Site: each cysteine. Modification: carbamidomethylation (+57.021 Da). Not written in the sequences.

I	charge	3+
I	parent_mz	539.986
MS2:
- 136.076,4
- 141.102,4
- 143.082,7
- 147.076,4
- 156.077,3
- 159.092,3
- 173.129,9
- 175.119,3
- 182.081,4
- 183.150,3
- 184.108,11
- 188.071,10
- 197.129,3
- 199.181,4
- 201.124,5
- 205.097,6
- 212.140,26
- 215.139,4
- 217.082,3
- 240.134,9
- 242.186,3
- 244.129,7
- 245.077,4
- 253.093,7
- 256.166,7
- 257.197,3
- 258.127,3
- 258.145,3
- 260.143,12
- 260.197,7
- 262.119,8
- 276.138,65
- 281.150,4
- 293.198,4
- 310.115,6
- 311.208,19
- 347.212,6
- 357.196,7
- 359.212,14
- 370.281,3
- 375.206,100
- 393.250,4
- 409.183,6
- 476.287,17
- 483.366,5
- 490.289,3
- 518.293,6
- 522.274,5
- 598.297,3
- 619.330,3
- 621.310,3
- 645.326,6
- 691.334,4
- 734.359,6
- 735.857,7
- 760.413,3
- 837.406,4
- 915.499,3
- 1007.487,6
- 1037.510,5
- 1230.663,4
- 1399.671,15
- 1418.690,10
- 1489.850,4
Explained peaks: 260.197 = y2, 490.289 = y4, 619.330 = y5, 734.359 = y6, 1007.487 = y9, 1489.850 = y13, 257.197 = b2, 370.281 = b3, 483.366 = b4, 242.186 = b4(2+), 1230.663 = y11-H2O
Ranking:
  KKLLKSSVDETEKL (confidence 0.90)
PTMs: none; Molecular formula: C71H128N18O24; Intensity explained: 9%; Protein match: Nop domain-containing protein (nol-58, O45012); Residues: 73-86; Protein's organism: Caenorhabditis elegans; Neutral mass: 1616.936 Da; Order not fixed by the main ion series: S6-V8, T11-E12, K13-L14

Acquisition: Derived from Caenorhabditis elegans. Recorded for this sample: strain: syp-4::ha(ie29); gfp::cosa-1(meIs8); genotype: HA-tagged SYP-4, GFP-tagged COSA-1; material: meiotic nuclei from germline; time: young adult (48 hours after L1); medium: peptone-enriched nematode growth medium with E. coli OP50; treatment: bait: anti-HA antibody (SYP-4::HA); extract: anti-HA immunoprecipitation, in-gel digestion. Enzymatic digestion was performed using chymotrypsin.